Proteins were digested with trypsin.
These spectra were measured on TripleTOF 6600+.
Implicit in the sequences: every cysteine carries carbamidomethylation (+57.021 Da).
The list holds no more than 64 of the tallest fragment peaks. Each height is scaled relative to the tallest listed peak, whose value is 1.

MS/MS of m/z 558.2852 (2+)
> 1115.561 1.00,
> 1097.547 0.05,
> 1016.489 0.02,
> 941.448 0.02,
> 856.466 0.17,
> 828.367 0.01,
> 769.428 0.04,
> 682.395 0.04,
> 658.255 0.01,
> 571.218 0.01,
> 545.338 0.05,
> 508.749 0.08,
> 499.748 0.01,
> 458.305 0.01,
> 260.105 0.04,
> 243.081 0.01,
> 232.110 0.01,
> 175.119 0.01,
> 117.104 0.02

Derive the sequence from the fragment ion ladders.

From precursor m/z 558.2852 and charge 2+, the neutral mass comes to 1114.556 Da.

y ladder (C-terminus first), start = water + proton (19.018):
y1 175.119: +156.101 = R
y? 458.305: +283.186 = an unassigned stretch
y? 545.338: +87.033 = S
y? 682.395: +137.057 = H
y? 769.428: +87.033 = S
y? 856.466: +87.038 = S
y? 1016.489: +160.023 = C(+57.02)
The gap from the last y ion to the whole peptide (MH+) is 99.07, which corresponds to V

The b ions, taken from the N-terminus, build up from a proton (1.007):
b2 260.105: +259.098 = a gap that may be C(+57.02) + V, or M + Q (this step gives no order)
b? 571.218: +311.113 = an unassigned stretch
b? 658.255: +87.037 = S
b? 828.367: +170.112 = a gap that may be A + V, or G + L/I (this step gives no order)
b? 941.448: +113.081 = L/I
Going from the last b ion to the whole peptide (MH+ minus water): 156.10 = R

These steps get as far as VCSSHS[gap 170.112]LR, leaving the gaps open. Any L could be I.

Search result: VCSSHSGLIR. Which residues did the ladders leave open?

170.112 = GL (calculated 170.106)
The whole peptide comes to 1114.555 Da, against 1114.556 measured.

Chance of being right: 99%
Assignments: 175.119 y1, 458.305 y4, 545.338 y5, 682.395 y6, 769.428 y7, 856.466 y8, 1016.489 y9, 508.749 y9++, 260.105 b2, 571.218 b5, 658.255 b6, 828.367 b8, 941.448 b9, 499.748 y9-H2O++, 232.110 a2, 1115.561 p